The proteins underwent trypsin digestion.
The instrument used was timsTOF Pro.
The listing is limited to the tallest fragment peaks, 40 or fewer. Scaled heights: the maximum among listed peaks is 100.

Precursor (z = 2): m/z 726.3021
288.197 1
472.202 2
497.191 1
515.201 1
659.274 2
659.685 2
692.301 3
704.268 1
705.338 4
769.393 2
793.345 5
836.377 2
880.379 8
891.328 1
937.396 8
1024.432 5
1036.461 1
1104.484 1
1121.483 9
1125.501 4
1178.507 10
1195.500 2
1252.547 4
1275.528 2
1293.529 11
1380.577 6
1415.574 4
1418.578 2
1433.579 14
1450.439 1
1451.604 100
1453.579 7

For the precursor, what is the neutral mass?
That works out to 1450.590 Da: (m/z − 1.00728) × 2.

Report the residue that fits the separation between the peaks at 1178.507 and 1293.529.
A residue mass of 115.027, that of aspartate (D), matches the observed gap of 115.022.

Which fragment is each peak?
m/z 692.301: y5+
m/z 793.345: y6+ +T
m/z 880.379: y7+ +S
m/z 937.396: y8+ +G
m/z 1024.432: y9+ +S
m/z 1121.483: y10+ +P
m/z 1178.507: y11+ +G
m/z 1293.529: y12+ +D
m/z 1380.577: y13+ +S
m/z 515.201: b6+
m/z 1275.528: y12-H2O+
m/z 497.191: b6-H2O+
m/z 1451.604: precursor+

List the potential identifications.
ASDGPSGSTEC(cam)DIR
Assignment confidence: 99%
Alternative assignments: none in contention

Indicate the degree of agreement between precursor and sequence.
Calculation gives m/z 726.3070, hence an error of -6.7 ppm.

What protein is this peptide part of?
AAA+ ATPase domain-containing protein (PDIGIT_LOCUS2373, A0A9W4U802), residues 564 to 577.